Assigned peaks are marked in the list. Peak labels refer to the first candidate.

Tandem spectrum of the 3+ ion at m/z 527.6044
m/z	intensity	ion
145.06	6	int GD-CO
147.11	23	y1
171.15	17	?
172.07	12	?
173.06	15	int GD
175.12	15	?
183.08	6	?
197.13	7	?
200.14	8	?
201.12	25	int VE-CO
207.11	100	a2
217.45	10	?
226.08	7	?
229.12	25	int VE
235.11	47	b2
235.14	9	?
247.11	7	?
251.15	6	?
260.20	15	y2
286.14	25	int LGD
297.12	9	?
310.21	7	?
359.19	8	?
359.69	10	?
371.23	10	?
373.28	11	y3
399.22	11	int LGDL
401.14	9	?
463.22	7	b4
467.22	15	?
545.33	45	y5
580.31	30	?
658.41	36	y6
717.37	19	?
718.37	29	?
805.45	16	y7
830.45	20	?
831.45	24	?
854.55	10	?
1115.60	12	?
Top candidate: AYVEANQM(ox)LGDLIK
Conf.: 99%
Mass error: -0.1 ppm
Matched intensity: 56%
Cleavages seen: 8 of 13
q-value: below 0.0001
Protein match: Pyruvate carboxylase, mitochondrial (PC, P11498)
Species: Homo sapiens
Precursor neutral mass: 1579.791 Da
Order taken from the database: A1-Y2, V3-E4, A5-Q7, G10-D11

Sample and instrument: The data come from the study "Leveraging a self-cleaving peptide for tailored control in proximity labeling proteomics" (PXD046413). The sample under study is from Homo sapiens. Experimental condition: material: cells; extract: streptavidin pull-down of biotinylated proteins. Enzyme used for proteolysis: trypsin. These spectra were measured on Q Exactive HF. Where isotope peaks gave a fragment's charge, it was converted to its singly charged m/z.